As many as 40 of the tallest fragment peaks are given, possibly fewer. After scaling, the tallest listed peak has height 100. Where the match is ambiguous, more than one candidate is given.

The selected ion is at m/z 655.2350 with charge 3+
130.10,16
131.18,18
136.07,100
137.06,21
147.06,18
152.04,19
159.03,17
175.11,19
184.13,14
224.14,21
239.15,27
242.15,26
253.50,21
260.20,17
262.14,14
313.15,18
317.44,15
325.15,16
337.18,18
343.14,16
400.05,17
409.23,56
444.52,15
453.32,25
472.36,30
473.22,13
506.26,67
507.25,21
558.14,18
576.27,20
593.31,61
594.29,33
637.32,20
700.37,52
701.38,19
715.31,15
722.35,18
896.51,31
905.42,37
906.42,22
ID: THS(ph)TS(ph)SSIGS(ph)GESPFSR (confidence 0.15) or THS(ph)TSS(ph)SIGS(ph)GESPFSR (confidence 0.15) or THS(ph)TSSS(ph)IGS(ph)GESPFSR (confidence 0.10) or THS(ph)T(ph)SSSIGS(ph)GESPFSR (confidence 0.10)
The doubt is over which residue is modified.
Neutral mass: 1962.683 Da
Interpreted peaks (best match): 175.11 = y1, 239.15 = b2, 262.14 = y2, 409.23 = y3, 453.32 = y9-H3PO4++, 472.36 = b8-H2O++, 506.26 = y4, 576.27 = y5-NH3 or b5-H3PO4, 593.31 = y5, 722.35 = y6, 905.42 = y9-H3PO4, 906.42 = y9-H3PO4 isotope

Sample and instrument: The analysed material came from Mus musculus. Instrument | Orbitrap Fusion Lumos. Fragments were measured at unit resolution, so match them within 0.5 m/z.